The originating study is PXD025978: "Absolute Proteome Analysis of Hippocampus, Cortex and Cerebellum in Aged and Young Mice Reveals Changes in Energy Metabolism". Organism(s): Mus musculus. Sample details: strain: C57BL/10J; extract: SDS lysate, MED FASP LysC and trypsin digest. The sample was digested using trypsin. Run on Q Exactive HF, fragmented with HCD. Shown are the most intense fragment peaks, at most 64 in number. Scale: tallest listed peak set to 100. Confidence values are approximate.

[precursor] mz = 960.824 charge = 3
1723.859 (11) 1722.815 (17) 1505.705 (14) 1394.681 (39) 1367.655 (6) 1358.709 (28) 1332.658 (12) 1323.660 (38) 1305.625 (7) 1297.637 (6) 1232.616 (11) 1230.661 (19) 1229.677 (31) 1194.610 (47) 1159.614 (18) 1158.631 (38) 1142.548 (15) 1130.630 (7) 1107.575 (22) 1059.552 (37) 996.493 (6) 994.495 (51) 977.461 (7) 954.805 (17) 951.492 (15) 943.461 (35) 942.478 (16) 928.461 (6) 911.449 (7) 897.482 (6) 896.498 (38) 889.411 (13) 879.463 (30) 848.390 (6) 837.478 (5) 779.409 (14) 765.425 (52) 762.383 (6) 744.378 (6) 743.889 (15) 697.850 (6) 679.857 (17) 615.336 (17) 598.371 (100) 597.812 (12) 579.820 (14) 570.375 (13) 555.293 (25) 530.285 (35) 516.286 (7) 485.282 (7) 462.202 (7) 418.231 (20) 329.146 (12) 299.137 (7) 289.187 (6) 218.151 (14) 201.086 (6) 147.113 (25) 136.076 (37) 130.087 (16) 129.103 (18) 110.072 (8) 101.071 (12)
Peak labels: 101.071 (Imm-Q) | 110.072 (Imm-H) | 129.103 (y1-H2O) | 130.087 (y1-NH3) | 136.076 (Imm-Y) | 147.113 (y1) | 201.086 (int. AE) | 218.151 (y2) | 289.187 (y3) | 299.137 (int. PSN) | 329.146 (int. AEQ) | 418.231 (y4) | 462.202 (int. PSNY) | 485.282 (b5) | 530.285 (b10++) | 555.293 (y5) | 570.375 (a6) | 579.820 (b11++) | 597.812 (y11++) | 598.371 (b6) | 615.336 (b12++) | 679.857 (b13++) | 697.850 (y13++) | 743.889 (b14++) | 765.425 (y7) | 779.409 (b15++) | 879.463 (y8) | 896.498 (b9) | 911.449 (y17++) | 954.805 (precursor-H2O+++) | 977.461 (y9-NH3) | 994.495 (y9) | 1059.552 (b10) | 1107.575 (y10) | 1130.630 (a11) | 1158.631 (b11) | 1194.610 (y11) | 1229.677 (b12) | 1305.625 (y12-H2O) | 1323.660 (y12) | 1358.709 (b13) | 1367.655 (b26++) | 1394.681 (y13) | 1505.705 (y14-NH3) | 1722.815 (y16)
Rank 1: GRTGLIPSNYVAEQAESIDNPLHEAAK [confident, 99%]
Modified residues: none
Elemental formula: C124H198N36O43
Calculated mass: 2879.4413 Da
Explained intensity: 82%
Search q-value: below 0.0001
Source protein: Osteoclast-stimulating factor 1 (Ostf1, Q62422)
Protein positions: 56-82
Measured neutral mass: 2879.450 Da
Order not shown by the fragments: G1-L5, P7-N9, P21-L22